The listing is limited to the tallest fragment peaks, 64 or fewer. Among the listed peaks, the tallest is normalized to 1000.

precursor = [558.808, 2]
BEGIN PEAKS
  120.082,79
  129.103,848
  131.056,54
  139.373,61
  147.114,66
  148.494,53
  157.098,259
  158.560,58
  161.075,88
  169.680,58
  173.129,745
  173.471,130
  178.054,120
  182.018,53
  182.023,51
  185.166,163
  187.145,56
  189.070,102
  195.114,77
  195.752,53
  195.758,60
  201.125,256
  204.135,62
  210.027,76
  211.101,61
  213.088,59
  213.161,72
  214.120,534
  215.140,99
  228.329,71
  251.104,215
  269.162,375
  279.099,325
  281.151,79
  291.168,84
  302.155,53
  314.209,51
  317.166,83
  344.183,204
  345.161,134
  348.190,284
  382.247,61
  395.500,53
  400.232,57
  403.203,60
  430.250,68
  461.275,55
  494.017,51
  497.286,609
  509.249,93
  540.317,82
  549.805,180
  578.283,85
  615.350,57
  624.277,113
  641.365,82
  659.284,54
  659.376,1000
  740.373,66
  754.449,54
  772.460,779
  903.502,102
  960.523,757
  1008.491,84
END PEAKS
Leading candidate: GVGMITPIGSGK 99%
Modified residues: none; Calculated monoisotopic mass: 1115.6009 Da; Cleavages seen: 9 of 11; Protein match: 3-oxoacyl-[acyl-carrier-protein] synthase 2 (fabF, Q1Q2X4); Location: 9-20; Cleavage: one end was not made by the enzyme; Residues whose order the peaks leave open: G1-V2, T6-P7
Peak identities: y1+ (147.114), y2+ (204.135), y3+ (291.168), y4+ (348.190), y5+ (461.275), y7+ (659.376), y8+ (772.460), y9+ (903.502), y10+ (960.523), b2+ (157.098), b3+ (214.120), b4+ (345.161), y6-H2O+ (540.317), y7-H2O+ (641.365), y8-H2O+ (754.449), a2+ (129.103), a4+ (317.166), parent-H2O++ (549.805), internal GM-CO (161.075), internal IT-CO (187.145), internal GM (189.070), internal IT (215.140), internal GMI (302.155), internal GMIT (403.203)

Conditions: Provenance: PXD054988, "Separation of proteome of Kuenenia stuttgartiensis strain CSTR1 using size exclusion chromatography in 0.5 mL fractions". Species sampled: Candidatus Kuenenia stuttgartensis. French press lysis, SEC (Superdex 200, 100 mM ammonium bicarbonate), GAPDH internal standard, DTT/IAA, trypsin digestion, C18 desalting, nano-LC-MS/MS on Orbitrap Fusion, 60 min gradient. Recorded for this sample: run type: fraction series; strain: CSTR1; material: cell extract; extract: size exclusion fraction F17 (0.5 mL); fraction: F17. Peptides were produced with trypsin as the protease. Setup: Orbitrap Fusion, HCD.